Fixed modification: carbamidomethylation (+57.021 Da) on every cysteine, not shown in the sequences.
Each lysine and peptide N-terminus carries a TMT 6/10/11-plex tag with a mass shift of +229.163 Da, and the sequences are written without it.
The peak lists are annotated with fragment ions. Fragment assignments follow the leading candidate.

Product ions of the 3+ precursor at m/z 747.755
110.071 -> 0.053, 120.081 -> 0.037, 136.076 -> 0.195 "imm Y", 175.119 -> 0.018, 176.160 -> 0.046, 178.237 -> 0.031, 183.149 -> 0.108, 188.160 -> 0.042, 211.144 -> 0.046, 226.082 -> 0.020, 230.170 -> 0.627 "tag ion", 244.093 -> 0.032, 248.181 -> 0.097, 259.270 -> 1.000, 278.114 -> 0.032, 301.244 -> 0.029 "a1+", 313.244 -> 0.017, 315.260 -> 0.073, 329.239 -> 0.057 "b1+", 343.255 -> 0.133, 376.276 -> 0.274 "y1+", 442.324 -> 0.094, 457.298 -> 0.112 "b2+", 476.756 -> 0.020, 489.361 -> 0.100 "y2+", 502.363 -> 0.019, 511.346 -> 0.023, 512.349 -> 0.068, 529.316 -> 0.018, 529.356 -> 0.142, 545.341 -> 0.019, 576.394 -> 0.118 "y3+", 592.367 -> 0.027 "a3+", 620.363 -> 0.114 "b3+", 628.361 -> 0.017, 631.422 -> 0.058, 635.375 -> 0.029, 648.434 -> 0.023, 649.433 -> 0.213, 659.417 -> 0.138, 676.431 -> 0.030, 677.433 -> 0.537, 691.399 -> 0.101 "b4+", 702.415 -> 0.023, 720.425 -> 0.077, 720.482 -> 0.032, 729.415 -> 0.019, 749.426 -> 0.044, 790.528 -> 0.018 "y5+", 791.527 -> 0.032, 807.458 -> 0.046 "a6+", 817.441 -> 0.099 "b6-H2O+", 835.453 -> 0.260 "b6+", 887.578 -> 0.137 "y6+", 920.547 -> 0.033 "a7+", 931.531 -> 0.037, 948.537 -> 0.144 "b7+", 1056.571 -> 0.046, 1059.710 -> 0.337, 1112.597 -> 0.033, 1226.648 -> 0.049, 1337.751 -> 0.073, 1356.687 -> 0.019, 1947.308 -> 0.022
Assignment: VQYAGSLYNEPITSLK [very high, 99%]
Formula: C97[13C]8H167N21[15N]2O30 | Calculated mass: 2240.2458 Da | Species: Bacillus subtilis

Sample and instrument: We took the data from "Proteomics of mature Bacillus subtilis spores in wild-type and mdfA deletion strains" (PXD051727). The sample was taken from Bacillus subtilis PY79. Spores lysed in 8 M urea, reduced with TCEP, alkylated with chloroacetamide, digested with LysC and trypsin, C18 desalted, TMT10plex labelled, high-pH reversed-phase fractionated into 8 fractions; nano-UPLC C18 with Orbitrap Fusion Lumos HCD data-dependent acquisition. Sample conditions: strain: PY79; material: mature spores; extract: high pH reversed-phase peptide fraction; fraction: 5. Proteolysis: trypsin.